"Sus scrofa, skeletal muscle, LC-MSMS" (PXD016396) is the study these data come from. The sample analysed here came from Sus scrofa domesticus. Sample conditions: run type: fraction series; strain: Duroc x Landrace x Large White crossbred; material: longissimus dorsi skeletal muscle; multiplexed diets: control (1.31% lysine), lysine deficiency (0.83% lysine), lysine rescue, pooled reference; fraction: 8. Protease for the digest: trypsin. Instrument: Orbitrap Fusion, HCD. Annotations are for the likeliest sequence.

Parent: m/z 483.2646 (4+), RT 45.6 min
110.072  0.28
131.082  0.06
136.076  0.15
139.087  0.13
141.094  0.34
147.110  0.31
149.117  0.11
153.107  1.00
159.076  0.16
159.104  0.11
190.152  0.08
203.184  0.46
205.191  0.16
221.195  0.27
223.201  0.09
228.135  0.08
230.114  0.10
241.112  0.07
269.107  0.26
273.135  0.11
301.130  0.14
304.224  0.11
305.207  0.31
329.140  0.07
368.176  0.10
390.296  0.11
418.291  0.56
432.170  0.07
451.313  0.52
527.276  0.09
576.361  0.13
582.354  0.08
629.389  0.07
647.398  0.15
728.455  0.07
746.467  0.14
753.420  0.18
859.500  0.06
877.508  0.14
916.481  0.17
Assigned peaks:
| m/z | ion |
|---|---|
| 451.313 | y1 +K[iTRAQ8plex] |
| 582.354 | y2 +M |
| 753.420 | y4 +GN |
| 916.481 | y5 +Y |
| 527.276 | y6^2+ +H |
| 418.291 | b1 +[iTRAQ8plex]-L |
| 576.361 | b3 +TG |
| 647.398 | b4 +A |
| 746.467 | b5 +V |
| 877.508 | b6 +M |
| 629.389 | b4-H2O |
| 728.455 | b5-H2O |
| 859.500 | b6-H2O |
| 390.296 | a1 |
| 228.135 | GAV internal |
| 230.114 | TGA internal |
| 368.176 | VMH internal |
| 432.170 | MHY internal |
| 110.072 | immonium H |
| 136.076 | immonium Y |
Candidates, best first:
1. [iTRAQ8plex]-LTGAVMHYGNMK[iTRAQ8plex] | 0.99
PTMs: an iTRAQ 8-plex tag on the N-terminus and an iTRAQ 8-plex tag on K12; Calculated monoisotopic mass: 1929.0426 Da; Mass error: -6.9 ppm; Bond coverage: 9 of 11; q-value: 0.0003; Precursor neutral mass: 1929.029 Da